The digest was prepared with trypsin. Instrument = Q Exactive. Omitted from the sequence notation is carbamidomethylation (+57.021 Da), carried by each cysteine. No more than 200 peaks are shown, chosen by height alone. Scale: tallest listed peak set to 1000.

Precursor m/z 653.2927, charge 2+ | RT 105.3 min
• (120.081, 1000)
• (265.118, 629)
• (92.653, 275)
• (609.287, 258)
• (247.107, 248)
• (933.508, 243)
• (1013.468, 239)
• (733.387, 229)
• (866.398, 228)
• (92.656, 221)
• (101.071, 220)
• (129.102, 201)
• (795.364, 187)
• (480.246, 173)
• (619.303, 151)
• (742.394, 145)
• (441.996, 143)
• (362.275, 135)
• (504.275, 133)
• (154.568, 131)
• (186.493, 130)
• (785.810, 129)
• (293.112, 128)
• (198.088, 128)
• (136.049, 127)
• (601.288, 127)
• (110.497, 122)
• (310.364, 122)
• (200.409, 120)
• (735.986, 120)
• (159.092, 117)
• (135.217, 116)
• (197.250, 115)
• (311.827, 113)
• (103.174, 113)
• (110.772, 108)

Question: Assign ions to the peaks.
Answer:
120.081 imm. F
129.102 y1-H2O
159.092 imm. W
265.118 a2
293.112 b2
480.246 y4
609.287 y5
795.364 y6
866.398 y7
1013.468 y8

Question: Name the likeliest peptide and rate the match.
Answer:
1. EYFAWEGEFK (prob. 99%)

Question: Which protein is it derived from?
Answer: Eukaryotic translation elongation factor 1 gamma (EEF1G, A0A671VRW6), residues 427 to 436.

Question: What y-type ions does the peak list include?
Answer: y4, y5, y6, y7 and y8.

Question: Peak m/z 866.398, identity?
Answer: For m/z 866.398, the assignment is y7: the last 7 residues (AWEGEFK), charge 1+.